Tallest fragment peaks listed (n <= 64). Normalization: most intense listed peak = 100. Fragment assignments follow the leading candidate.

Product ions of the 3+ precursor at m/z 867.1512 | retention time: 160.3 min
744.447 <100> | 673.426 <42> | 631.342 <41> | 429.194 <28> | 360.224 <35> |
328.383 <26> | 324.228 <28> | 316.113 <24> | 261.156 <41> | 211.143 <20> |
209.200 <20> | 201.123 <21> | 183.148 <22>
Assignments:
183.148 int PI-CO
211.143 int PI
261.156 y2
316.113 int AED
324.228 int PIL
360.224 y3
631.342 b6
673.426 y6
Call: SGYPILIIAEDIEQEALATLVVNK
Match confidence: toss-up, 60%
Precursor neutral mass: 2598.432 Da

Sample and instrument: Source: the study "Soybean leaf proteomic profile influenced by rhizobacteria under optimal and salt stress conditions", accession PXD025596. The origin of the sample is Glycine max. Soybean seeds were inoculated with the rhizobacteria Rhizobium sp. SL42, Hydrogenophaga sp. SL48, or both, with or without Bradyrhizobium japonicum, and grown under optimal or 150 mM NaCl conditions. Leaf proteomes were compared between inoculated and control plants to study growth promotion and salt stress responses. Sample conditions: material: leaf; setting: growth chamber, vermiculite; time: 28 days after planting. Proteins were subjected to digestion with trypsin. MS instrument: Q Exactive HF.